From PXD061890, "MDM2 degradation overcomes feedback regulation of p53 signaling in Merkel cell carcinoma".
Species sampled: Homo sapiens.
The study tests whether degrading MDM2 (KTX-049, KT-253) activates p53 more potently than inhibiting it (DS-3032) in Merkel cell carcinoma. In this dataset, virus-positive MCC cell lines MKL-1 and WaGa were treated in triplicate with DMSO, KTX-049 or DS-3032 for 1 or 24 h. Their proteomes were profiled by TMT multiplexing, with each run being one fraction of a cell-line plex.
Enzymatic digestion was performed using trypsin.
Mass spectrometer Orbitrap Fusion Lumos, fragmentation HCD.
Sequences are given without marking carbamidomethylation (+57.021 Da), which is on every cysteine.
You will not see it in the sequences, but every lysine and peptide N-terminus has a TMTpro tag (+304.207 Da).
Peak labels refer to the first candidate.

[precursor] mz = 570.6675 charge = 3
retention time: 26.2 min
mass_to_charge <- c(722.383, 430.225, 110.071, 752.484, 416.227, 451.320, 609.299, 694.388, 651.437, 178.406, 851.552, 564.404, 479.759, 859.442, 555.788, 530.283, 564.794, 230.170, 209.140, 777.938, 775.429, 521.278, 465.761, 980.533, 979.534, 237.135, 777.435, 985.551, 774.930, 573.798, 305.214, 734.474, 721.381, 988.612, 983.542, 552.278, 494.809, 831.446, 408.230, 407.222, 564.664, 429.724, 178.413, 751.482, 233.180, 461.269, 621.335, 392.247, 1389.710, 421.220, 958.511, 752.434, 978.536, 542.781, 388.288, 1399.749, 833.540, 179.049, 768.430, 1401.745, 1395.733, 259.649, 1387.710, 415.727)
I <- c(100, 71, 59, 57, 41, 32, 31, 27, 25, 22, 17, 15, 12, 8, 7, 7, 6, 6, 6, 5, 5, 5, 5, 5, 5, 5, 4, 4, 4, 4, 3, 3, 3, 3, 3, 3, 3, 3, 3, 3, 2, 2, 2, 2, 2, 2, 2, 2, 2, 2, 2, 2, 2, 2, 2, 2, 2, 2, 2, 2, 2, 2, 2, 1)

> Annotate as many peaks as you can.
imm. H = 110.07, HV-CO internal = 209.14, HV internal = 237.14, tag ion = 305.21, b1 = 392.25, b5-H2O 2+ = 421.22, b5 2+ = 430.23, y1 = 451.32, b6 2+ = 479.76, y6 2+ = 494.81, b7-H2O 2+ = 521.28, b7 2+ = 530.28, b2 = 552.28, y2 = 564.40, precursor-H2O 3+ = 564.66, b8-H2O 2+ = 564.79, b8 2+ = 573.80, b3 = 609.30, b9-H2O 2+ = 621.34, y3 = 651.44, a4 = 694.39, b4 = 722.38, y4-H2O = 734.47, y4 = 752.48, a5 = 831.45, y5-H2O = 833.54, y5 = 851.55, b5 = 859.44, b6 = 958.51, y6 = 988.61

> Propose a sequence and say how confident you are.
* SCGLHVTSIK	99%

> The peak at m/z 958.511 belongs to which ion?
That peak, m/z 958.511, is b6: the first 6 residues (SCGLHV), charge 1+.

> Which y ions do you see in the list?
y1, y2, y3, y4, y5 and y6.